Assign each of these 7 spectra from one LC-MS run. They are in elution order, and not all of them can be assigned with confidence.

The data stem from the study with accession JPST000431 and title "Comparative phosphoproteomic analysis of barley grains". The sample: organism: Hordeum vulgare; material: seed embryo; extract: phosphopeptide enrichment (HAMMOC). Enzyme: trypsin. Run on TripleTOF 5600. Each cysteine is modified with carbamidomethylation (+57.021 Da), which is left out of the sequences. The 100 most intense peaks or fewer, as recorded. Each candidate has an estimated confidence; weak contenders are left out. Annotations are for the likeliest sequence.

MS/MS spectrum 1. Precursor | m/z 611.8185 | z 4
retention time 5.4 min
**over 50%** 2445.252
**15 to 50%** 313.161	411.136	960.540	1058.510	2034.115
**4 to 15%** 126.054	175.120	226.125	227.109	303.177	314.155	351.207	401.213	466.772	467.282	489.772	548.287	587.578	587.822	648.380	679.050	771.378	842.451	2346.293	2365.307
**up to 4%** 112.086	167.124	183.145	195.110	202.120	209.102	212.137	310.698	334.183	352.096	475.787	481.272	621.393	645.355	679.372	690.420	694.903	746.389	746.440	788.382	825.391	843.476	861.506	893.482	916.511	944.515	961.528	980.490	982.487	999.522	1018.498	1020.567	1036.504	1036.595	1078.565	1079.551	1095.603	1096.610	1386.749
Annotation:
- y1 +R, 175.120
- y3 +PE, 401.213
- y10, 1095.603
- y10^2, 548.287
- y12^2 +PP, 645.355
- y13 +P, 1386.749
- y16^2 +PSL, 842.451
- y19 +PPR, 2034.115
- b3 +SRS[Phospho], 411.136
- b9, 1058.510
- y7-NH3, 771.378
- y10-NH3, 1078.565
- y11-H2O^2, 587.822
- b2-H2O, 226.125
- b2-NH3, 227.109
- b3-H3PO4, 313.161
- b9-H3PO4, 960.540
- PPRPSL internal, 648.380
- Imm-R-NH3, 112.086
- y10+i, 1096.610
First choice: SRS[Phospho]PPRPSLPPPPPIGSSRPER
Chance of being right: 75%
Alternatives: S[Phospho]RSPPRPSLPPPPPIGSSRPER, probability 15%
Localization is not certain.

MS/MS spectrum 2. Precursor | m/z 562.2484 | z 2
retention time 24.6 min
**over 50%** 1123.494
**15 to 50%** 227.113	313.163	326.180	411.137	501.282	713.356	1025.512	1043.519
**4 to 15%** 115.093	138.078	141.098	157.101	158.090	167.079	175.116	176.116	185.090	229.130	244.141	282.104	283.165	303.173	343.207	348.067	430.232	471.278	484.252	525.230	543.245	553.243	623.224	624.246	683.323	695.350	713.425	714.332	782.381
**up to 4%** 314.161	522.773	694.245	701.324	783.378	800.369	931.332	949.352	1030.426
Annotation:
- y1 +R, 175.116
- y3 +PA, 343.207
- y4 +S, 430.232
- y5 +A, 501.282
- y7 +PD, 713.356
- b2 +SR, 244.141
- b3 +S[Phospho], 411.137
- b5 +PD, 623.224
- b6 +A, 694.245
- y1-NH3, 158.090
- y2-NH3, 229.130
- y3-NH3, 326.180
- y5-NH3, 484.252
- y7-H2O, 695.350
- y8-H3PO4, 782.381
- b2-NH3, 227.113
- b3-H3PO4, 313.163
- b5-H3PO4, 525.230
- b7-H3PO4, 683.323
- parent-H2O^2, 553.243
- SP-H2O internal, 167.079
- SP internal, 185.090
- y8-H3PO4+i, 783.378
First choice: SRS[Phospho]PDASPAR
Chance of being right: 99%
Alternatives: none
PTMs: phosphorylation on S3
Elemental formula: C41H71N16O19P
Precursor error: +0.3 ppm

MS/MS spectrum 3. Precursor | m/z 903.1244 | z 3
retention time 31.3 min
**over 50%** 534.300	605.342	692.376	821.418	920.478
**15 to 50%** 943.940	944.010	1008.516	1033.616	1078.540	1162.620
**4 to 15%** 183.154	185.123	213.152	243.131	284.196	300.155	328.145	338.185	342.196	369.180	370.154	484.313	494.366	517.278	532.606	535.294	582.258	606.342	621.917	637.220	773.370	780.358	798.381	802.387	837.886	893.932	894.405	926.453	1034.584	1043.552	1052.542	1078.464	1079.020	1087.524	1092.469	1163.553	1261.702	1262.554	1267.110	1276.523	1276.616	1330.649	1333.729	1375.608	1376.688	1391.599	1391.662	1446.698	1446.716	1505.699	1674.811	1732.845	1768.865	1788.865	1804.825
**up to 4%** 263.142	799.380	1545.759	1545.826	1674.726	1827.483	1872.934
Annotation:
- y2 +YR, 338.185
- y4 +PV, 534.300
- y5 +A, 605.342
- y6 +S, 692.376
- y7 +E, 821.418
- y8 +V, 920.478
- y9^2 +L, 517.278
- y10 +E, 1162.620
- y11 +V, 1261.702
- b3 +ALV, 284.196
- b14, 1446.698
- b15 +V, 1545.759
- b16 +E, 1674.811
- VY internal, 263.142
- AVE internal, 300.155
- y5+i, 606.342
First choice: ALVPLES[Phospho]SADNVVAVELVESAPVYR
Chance of being right: 55%
Alternatives: ALVPLESS[Phospho]ADNVVAVELVESAPVYR, probability 35%
Localization is not certain.

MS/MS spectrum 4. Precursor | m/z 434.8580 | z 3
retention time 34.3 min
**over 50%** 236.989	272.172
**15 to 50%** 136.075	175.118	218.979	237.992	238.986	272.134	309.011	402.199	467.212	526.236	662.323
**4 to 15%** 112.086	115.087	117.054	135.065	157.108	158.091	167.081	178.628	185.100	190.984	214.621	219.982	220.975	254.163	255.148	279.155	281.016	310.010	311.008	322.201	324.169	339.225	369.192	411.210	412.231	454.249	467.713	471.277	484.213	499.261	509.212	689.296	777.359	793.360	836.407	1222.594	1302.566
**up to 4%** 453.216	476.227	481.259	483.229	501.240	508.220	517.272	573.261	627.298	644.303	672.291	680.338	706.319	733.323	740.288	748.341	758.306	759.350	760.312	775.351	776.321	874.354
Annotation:
- y1 +R, 175.118
- y2 +P, 272.172
- b2^2 +RR, 157.108
- b3^2 +D, 214.621
- b4^2 +D, 272.134
- b5 +Y, 706.319
- b6 +S, 793.360
- y1-NH3, 158.091
- y2-H2O, 254.163
- y2-NH3, 255.148
- y4-H3PO4, 412.231
- y5-H3PO4, 499.261
- y6-H3PO4, 662.323
- y7-H3PO4, 777.359
- b3-NH3, 411.210
- b4-NH3, 526.236
- b5-NH3, 689.296
- b6-H2O, 775.351
- b6-NH3, 776.321
- b8-H3PO4^2, 467.212
- parent-H3PO4^3, 402.199
- Imm-R-NH3, 112.086
- Imm-Y, 136.075
- b8-H3PO4^2+i, 467.713
First choice: RRDDYSAS[Phospho]PR
Chance of being right: 99%
Alternatives: none
PTMs: phosphorylation on S8
Elemental formula: C49H80N19O21P
Precursor error: +0.6 ppm

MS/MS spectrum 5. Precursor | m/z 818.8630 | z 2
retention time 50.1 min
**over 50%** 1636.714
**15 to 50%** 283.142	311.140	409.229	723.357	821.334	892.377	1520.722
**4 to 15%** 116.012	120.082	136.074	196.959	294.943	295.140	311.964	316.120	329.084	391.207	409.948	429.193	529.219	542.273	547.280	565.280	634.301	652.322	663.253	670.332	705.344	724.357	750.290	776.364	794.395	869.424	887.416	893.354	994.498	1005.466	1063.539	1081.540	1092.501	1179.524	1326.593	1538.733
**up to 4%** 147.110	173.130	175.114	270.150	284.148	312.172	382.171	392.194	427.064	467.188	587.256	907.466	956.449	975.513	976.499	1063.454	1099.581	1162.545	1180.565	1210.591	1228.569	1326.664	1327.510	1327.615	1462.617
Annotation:
- y2 +HR, 312.172
- y3 +P, 409.229
- y5 +SS[Phospho], 663.253
- y6 +S, 750.290
- y7 +A, 821.334
- y8 +A, 892.377
- y9 +L, 1005.466
- y10 +S, 1092.501
- y11 +S, 1179.524
- y12 +F, 1326.593
- b2 +YF, 311.140
- b8, 887.416
- b13, 1462.617
- y5-H3PO4, 565.280
- y6-H3PO4, 652.322
- y7-H3PO4, 723.357
- y8-H3PO4, 794.395
- y9-H3PO4, 907.466
- y10-H3PO4, 994.498
- y11-H3PO4, 1081.540
- b8-H2O, 869.424
- b9-H2O, 956.449
- a2, 283.142
- parent, 1636.714
- Imm-F, 120.082
- Imm-Y, 136.074
- a2+i, 284.148
- y7-H3PO4+i, 724.357
First choice: YFFSSLAASSS[Phospho]PHR
Chance of being right: 85%
Alternatives: YFFSSLAASS[Phospho]SPHR, probability 10%
Localization is not certain.
PTMs: phosphorylation on S11
Elemental formula: C71H102N19O24P
Precursor error: +1.9 ppm

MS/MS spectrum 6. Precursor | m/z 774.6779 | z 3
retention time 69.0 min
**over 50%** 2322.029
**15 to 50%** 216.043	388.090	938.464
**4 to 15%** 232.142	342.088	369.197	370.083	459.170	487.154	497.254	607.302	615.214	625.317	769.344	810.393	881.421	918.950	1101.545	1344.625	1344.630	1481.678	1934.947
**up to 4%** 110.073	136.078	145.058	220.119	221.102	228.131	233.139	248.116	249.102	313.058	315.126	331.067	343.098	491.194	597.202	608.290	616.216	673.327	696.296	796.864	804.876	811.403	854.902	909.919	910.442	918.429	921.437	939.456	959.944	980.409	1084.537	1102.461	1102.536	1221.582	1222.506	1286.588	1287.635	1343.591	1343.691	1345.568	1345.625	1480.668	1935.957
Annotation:
- y2 +GR, 232.142
- y3 +H, 369.197
- y4 +Q, 497.254
- y5 +Q, 625.317
- y7 +GQ, 810.393
- y8 +A, 881.421
- y9 +G, 938.464
- y12 +GQY, 1286.588
- y13 +G, 1343.591
- y14 +H, 1480.668
- y15^2 +Q, 804.876
- y17^2 +QV, 918.429
- y18 +V, 1934.947
- b2 +GS, 145.058
- b3 +Y[Phospho], 388.090
- b4 +V, 487.154
- b5 +Q, 615.214
- y5-NH3, 608.290
- y9-NH3, 921.437
- y17-NH3^2, 909.919
- b3-H2O, 370.083
- b5-H2O, 597.202
- VQ internal, 228.131
- SY[Phospho]-H2O internal, 313.058
- SY[Phospho] internal, 331.067
- Imm-H, 110.073
- Imm-Y, 136.078
- b5+i, 616.216
- y7+i, 811.403
- y18+i, 1935.957
First choice: GSY[Phospho]VQVQHGGQYGAGQQQHGR
Chance of being right: 98%
Alternatives: none
PTMs: phosphorylation on Y3
Elemental formula: C94H141N34O34P
Precursor error: +1.4 ppm

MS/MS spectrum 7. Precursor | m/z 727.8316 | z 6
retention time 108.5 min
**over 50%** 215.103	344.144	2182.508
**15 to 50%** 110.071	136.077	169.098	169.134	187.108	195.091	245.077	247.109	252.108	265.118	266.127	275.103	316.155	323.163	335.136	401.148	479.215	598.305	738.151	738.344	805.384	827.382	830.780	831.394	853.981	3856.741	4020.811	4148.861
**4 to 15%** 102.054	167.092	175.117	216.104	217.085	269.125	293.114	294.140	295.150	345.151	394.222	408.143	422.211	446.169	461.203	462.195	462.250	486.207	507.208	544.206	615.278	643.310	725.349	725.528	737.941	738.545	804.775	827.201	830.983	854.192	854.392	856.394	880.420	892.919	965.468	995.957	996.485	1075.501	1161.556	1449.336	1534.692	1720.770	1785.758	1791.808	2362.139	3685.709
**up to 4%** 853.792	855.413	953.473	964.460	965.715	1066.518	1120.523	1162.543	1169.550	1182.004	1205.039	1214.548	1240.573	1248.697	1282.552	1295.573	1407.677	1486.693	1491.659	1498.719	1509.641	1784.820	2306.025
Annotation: -
First choice: none found